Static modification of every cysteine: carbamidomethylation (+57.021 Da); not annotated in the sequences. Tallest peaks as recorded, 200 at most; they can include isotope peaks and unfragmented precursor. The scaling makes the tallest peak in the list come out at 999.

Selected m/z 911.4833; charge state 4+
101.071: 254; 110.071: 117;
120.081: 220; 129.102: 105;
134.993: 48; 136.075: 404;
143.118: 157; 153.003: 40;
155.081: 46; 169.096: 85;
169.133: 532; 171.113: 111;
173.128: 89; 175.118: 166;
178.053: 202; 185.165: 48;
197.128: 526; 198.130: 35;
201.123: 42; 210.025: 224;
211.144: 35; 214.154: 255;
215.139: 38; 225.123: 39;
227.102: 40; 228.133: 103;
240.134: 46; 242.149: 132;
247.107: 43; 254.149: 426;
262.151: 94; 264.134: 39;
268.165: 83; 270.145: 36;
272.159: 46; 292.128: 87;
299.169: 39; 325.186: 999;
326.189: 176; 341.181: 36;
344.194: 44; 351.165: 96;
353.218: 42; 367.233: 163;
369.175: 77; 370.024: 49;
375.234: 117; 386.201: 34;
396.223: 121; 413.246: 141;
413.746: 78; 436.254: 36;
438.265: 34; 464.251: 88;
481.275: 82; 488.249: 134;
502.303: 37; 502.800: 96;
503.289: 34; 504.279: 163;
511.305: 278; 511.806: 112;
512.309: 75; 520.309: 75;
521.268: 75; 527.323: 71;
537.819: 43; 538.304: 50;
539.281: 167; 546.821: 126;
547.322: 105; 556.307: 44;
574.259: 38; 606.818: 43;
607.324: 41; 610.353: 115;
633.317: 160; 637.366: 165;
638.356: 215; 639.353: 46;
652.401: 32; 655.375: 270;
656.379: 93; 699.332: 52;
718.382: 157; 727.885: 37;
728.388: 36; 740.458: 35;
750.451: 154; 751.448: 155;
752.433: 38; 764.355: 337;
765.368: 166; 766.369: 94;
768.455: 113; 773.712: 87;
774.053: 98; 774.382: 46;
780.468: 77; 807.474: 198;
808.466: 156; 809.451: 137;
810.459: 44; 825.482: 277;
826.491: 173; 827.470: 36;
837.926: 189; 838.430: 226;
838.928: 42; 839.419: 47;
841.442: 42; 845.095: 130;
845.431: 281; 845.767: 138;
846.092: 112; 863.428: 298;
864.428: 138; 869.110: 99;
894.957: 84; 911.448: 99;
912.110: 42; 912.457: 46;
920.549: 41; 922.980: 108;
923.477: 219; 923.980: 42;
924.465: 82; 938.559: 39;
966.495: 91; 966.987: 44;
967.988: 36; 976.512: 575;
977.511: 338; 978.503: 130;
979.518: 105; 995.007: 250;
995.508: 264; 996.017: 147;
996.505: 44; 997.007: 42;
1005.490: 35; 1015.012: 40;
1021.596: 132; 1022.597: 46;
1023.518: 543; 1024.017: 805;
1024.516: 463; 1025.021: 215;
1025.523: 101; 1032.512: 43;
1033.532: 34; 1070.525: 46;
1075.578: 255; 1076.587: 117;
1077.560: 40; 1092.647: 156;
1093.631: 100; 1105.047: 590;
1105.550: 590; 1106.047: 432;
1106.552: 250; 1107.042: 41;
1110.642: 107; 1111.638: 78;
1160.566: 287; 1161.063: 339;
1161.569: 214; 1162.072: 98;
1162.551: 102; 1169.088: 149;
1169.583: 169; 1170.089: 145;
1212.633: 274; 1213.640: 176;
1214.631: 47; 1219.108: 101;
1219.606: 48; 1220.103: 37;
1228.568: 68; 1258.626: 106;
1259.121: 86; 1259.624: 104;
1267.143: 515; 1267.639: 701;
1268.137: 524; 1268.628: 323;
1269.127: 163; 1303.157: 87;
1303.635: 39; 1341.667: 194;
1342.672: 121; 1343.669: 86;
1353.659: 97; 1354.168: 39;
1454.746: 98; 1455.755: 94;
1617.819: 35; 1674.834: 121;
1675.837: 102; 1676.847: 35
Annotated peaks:
| m/z | ion |
|---|---|
| 101.07 | a1 |
| 110.07 | imm. H |
| 136.08 | imm. Y |
| 143.12 | int LG-CO |
| 169.10 | int AP |
| 169.13 | int PV-CO |
| 171.11 | int LG |
| 173.13 | int SL-CO |
| 175.12 | y1 |
| 197.13 | int PV |
| 198.13 | int PV isotope |
| 201.12 | int SL |
| 214.15 | a2 |
| 215.14 | int IT |
| 225.12 | b2-NH3 |
| 228.13 | int VQ |
| 242.15 | b2 |
| 254.15 | int GIT-H2O |
| 262.15 | y2 |
| 264.13 | int QY-CO |
| 268.17 | int APV |
| 270.15 | int TAP |
| 272.16 | int GIT |
| 292.13 | int QY |
| 299.17 | b3 |
| 325.19 | int PVQ |
| 326.19 | int PVQ isotope |
| 369.18 | b4-NH3 |
| 375.23 | y3 |
| 386.20 | b4 |
| 396.22 | int APVQ |
| 481.28 | b5-H2O |
| 488.25 | int PVQY |
| 504.28 | y4 |
| 538.30 | b6-H2O |
| 539.28 | b6-NH3 |
| 556.31 | b6 |
| 606.82 | y10++ |
| 607.32 | y10++ isotope |
| 633.32 | y5 |
| 637.37 | b7-H2O |
| 638.36 | b7-NH3 |
| 655.38 | b7 |
| 656.38 | b7 isotope |
| 727.89 | y12++ |
| 728.39 | y12++ isotope |
| 750.45 | b8-H2O |
| 764.36 | y6 |
| 768.46 | b8 |
| 807.47 | b9-H2O |
| 825.48 | b9 |
| 826.49 | b9 isotope |
| 837.93 | y14++ |
| 838.43 | y14++ isotope |
| 838.93 | y14++ 2nd isotope |
| 845.10 | y23+++ |
| 845.43 | y23+++ isotope |
| 845.77 | y23+++ 2nd isotope |
| 863.43 | y7 |
| 864.43 | y7 isotope |
| 920.55 | b10-H2O |
| 922.98 | y16++ |
| 923.48 | y16++ isotope |
| 923.98 | y16++ 2nd isotope |
| 938.56 | b10 |
| 966.50 | y17++ |
| 976.51 | y8 |
| 977.51 | y8 isotope |
| 995.01 | y18++ |
| 995.51 | y18++ isotope |
| 996.02 | y18++ 2nd isotope |
| 1015.01 | y19-NH3++ |
| 1021.60 | b11-H2O |
| 1022.60 | b11-H2O isotope |
| 1023.52 | y19++ |
| 1024.02 | y19++ isotope |
| 1024.52 | y19++ 2nd isotope |
| 1025.02 | y19++ 3rd isotope |
| 1075.58 | y9 |
| 1076.59 | y9 isotope |
| 1092.65 | b12-H2O |
| 1093.63 | b12-NH3 |
| 1105.05 | y20++ |
| 1105.55 | y20++ isotope |
| 1106.05 | y20++ 2nd isotope |
| 1106.55 | y20++ 3rd isotope |
| 1110.64 | b12 |
| 1111.64 | b12 isotope |
| 1160.57 | y21-NH3++ |
| 1161.06 | y21-NH3++ isotope |
| 1161.57 | y21-NH3++ 2nd isotope |
| 1162.07 | y21-NH3++ 3rd isotope |
| 1169.09 | y21++ |
| 1169.58 | y21++ isotope |
| 1170.09 | y21++ 2nd isotope |
| 1212.63 | y10 |
| 1213.64 | y10 isotope |
| 1258.63 | y23-NH3++ |
| 1259.12 | y23-NH3++ isotope |
| 1259.62 | y23-NH3++ 2nd isotope |
| 1267.14 | y23++ |
| 1267.64 | y23++ isotope |
| 1268.14 | y23++ 2nd isotope |
| 1268.63 | y23++ 3rd isotope |
| 1341.67 | y11 |
| 1342.67 | y11 isotope |
| 1343.67 | y11 2nd isotope |
| 1454.75 | y12 |
| 1455.76 | y12 isotope |
| 1617.82 | y13 |
| 1674.83 | y14 |
| 1675.84 | y14 isotope |
| 1676.85 | y14 2nd isotope |
Sequence: QLGSLGVLGITAPVQYGGSGLGYLEHVLVMEEISR
Confidence in the match: 99%
Mods: none
Matched intensity: 76%
Backbone bonds with an ion: 29 of 34
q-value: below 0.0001
Species: Mus musculus
Precursor neutral mass: 3641.904 Da
Order not fixed by the main ion series: Q1-L2, L5-G6, T11-A12, P13-V14, G20-L21

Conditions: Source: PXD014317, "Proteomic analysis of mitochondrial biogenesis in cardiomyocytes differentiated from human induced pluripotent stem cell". Species listed for the study: Homo sapiens and Mus musculus. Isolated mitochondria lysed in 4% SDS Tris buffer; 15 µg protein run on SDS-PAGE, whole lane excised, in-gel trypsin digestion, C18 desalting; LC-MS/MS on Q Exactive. Experimental condition: material: heart; time: adult (90 days); extract: mitochondria-enriched protein extract. Digest: trypsin. The data come from Q Exactive.